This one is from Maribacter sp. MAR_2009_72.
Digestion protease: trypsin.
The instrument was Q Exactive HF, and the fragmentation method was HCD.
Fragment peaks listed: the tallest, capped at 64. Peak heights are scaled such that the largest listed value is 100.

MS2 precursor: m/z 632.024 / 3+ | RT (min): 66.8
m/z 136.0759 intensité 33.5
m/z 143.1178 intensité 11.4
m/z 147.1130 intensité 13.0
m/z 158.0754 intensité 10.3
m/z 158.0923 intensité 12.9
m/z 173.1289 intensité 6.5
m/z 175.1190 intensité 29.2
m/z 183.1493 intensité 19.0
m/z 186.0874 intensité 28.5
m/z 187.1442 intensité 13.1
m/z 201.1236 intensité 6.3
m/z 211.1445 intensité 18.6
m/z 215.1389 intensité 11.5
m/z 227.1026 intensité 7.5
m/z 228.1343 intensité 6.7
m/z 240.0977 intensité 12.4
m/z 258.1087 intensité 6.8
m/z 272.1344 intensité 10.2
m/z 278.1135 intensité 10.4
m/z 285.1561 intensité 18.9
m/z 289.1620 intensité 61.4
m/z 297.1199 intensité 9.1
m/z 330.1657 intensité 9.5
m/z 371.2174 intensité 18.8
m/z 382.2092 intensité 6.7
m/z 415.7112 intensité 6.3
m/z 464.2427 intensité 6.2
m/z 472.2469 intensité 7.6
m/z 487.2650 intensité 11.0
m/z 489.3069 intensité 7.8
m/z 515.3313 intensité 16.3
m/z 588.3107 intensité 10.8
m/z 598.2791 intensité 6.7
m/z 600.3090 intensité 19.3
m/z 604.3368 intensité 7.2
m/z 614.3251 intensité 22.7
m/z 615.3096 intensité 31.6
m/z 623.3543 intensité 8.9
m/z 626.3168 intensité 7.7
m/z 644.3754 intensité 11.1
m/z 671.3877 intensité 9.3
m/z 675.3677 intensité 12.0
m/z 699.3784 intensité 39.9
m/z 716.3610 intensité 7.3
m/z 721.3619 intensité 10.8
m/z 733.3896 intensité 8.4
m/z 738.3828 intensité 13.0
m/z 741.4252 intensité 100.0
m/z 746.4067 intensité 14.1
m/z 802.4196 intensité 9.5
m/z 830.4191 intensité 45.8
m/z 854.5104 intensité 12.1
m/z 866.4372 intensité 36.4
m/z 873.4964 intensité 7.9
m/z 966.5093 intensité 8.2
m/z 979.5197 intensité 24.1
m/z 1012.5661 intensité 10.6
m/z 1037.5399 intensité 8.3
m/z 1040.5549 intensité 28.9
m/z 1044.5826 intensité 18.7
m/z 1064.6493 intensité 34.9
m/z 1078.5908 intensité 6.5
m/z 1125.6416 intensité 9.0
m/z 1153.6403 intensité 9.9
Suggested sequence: TRVDQVMPLLPELVQR (0.99)
PTMs: none; Molecular formula: C83H144N24O24S; Theoretical neutral mass: 1893.0506 Da; Backbone bonds with an ion: 10 of 15; Protein match: Hydrophobic/amphiphilic exporter-1, HAE1 family (SAMN05192540_0978, A0A1H4KKJ0); Location: 109-124; Order not fixed by the main ion series: T1-D4, L13-Q15
Assignments: 741.4252 -> y6, 830.4191 -> b7, 699.3784 -> b6, 1064.6493 -> y9, 175.1190 -> y1, 1040.5549 -> b9, 600.3090 -> b5, 371.2174 -> y6^2, 515.3313 -> y4, 158.0923 -> y1-NH3, 854.5104 -> y7, 644.3754 -> y5, 1012.5661 -> a9, 1153.6403 -> b10, 802.4196 -> a7, 671.3877 -> a6, 1125.6416 -> a10, 472.2469 -> b4, 415.7112 -> b7^2, 464.2427 -> b8^2